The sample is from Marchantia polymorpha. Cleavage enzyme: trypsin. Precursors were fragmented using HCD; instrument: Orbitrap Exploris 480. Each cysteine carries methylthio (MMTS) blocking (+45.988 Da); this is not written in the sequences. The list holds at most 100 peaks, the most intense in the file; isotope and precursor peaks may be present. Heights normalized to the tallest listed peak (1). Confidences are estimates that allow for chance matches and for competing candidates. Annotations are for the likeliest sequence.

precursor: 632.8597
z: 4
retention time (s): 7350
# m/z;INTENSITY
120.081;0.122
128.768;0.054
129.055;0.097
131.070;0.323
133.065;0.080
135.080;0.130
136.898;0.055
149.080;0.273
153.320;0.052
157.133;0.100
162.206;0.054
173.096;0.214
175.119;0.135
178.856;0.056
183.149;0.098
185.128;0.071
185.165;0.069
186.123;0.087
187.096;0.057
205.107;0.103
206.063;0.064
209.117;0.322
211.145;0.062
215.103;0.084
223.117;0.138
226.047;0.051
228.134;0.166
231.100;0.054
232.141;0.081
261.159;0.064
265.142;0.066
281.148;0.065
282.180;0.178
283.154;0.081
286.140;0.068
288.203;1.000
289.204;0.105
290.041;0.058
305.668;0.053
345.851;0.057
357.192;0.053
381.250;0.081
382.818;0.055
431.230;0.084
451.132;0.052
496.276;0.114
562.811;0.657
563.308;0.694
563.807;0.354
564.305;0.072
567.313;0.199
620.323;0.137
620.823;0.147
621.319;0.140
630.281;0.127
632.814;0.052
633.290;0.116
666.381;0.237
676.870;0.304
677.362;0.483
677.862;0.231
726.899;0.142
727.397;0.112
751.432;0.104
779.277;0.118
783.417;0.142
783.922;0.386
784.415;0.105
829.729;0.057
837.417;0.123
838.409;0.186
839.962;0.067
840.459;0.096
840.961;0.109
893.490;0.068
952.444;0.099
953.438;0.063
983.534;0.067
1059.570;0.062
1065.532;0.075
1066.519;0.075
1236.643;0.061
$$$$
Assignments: {"288.203": "y2", "563.308": "y10(2+) M+1", "562.811": "y10(2+)", "563.807": "y10(2+) M+2", "676.870": "y12(2+)", "567.313": "internal PLAVDA", "282.180": "b3", "620.823": "y11(2+) M+1", "783.417": "y14(2+)", "621.319": "y11(2+) M+2", "620.323": "y11(2+)", "175.119": "y1", "496.276": "internal PLAVD", "840.961": "y15(2+) M+2", "289.204": "y2 M+1", "751.432": "b8", "157.133": "a2", "840.459": "y15(2+) M+1", "381.250": "internal PLAV", "564.305": "y10(2+) M+3", "185.128": "b2", "286.140": "internal AVD", "839.962": "y15(2+)"}
Match: LAPLAVDAVLNVIDPARPNSVDLR - highly likely
Modified residues: none
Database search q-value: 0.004
Neutral mass: 2527.410 Da
Cleavage: one end was not made by the enzyme